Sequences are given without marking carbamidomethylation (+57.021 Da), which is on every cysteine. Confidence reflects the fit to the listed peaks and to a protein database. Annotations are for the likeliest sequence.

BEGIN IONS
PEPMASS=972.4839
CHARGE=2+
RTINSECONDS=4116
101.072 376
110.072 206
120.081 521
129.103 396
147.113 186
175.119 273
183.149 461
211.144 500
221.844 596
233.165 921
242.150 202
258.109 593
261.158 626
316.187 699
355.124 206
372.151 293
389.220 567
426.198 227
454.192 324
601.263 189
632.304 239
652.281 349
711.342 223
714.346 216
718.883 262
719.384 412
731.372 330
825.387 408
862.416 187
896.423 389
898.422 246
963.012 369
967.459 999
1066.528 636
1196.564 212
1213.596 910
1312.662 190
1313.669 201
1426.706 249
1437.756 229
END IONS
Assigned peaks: 316.187 y3+, 711.342 y7+, 825.387 y8+, 896.423 y9+, 967.459 y10+, 1066.528 y11+, 1213.596 y12+, 1312.662 y13+, 1426.706 y14+, 261.158 b2+, 389.220 b3+, 632.304 b5+, 731.372 b6+, 1196.564 y12-NH3+, 714.346 b6-NH3+, 233.165 a2+, 183.149 int(PL-CO), 211.144 int(PL), 242.150 int(IQ), 258.109 int(QE), 372.151 int(QEN), 101.072 imm(Q), 110.072 imm(H), 120.081 imm(F), 1313.669 y13+ isotope
First choice: FIQENVFVAANHNGSPLS
Certainty: 0.99
PTMs: none
Elemental formula: C87H130N24O27
Mass error: -0.2 ppm
Share of listed intensity explained: 71%
Backbone bonds with an ion: 11 of 17
Protein's organism: Homo sapiens
Measured neutral mass: 1942.953 Da

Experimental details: The sample originates from Homo sapiens. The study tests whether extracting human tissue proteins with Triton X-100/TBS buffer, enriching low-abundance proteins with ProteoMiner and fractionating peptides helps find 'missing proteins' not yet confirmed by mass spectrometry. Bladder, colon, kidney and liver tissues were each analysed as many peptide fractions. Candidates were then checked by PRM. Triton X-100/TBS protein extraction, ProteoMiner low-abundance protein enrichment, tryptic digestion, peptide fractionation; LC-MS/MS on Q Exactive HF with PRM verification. Sample details: material: kidney tissue; method: LC-MS/MS, Q Exactive HF. Dissociation method: HCD.